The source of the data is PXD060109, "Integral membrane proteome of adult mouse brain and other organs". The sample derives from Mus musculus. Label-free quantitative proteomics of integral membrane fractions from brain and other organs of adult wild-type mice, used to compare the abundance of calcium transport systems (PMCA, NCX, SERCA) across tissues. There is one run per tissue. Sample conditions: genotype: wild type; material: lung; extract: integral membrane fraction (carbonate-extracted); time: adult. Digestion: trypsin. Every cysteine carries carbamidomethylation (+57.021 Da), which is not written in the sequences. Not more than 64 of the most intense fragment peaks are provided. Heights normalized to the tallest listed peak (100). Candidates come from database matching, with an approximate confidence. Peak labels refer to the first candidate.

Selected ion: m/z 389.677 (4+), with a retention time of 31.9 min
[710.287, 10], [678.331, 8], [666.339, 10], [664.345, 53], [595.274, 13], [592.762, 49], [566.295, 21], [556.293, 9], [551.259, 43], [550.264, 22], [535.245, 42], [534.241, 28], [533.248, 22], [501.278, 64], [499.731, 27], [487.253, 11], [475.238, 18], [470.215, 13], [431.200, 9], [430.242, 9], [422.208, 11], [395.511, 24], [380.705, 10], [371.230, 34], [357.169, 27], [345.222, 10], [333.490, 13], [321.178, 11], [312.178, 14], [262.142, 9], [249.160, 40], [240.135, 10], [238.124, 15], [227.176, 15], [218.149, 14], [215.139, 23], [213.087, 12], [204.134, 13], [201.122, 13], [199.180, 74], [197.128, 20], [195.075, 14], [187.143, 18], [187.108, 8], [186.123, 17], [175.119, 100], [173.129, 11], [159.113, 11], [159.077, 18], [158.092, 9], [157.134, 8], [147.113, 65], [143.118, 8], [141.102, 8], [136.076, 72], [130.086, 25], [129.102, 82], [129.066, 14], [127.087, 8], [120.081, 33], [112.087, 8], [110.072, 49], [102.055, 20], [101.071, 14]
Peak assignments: 175.119 (y1); 312.178 (y2); 475.238 (y3); 238.124 (y3(2+)); 431.200 (y6(2+)); 499.731 (y7(2+)); 333.490 (y7(3+)); 535.245 (y8(2+)); 357.169 (y8(3+)); 592.762 (y9(2+)); 395.511 (y9(3+)); 158.092 (y1-17); 102.055 (a1); 110.072 (H immonium); 112.087 (R-17 immonium); 136.076 (Y immonium)
Suggested sequence: EEIDAHRDDYHR [high, 99%]
PTMs: none; Elemental formula: C64H94N22O24; Monoisotopic mass: 1554.6811 Da; Matched intensity: 33%; Backbone bonds with an ion: 7 of 11; Protein's organism: Mus musculus; Residues whose order the peaks leave open: E1-I3, R7-D9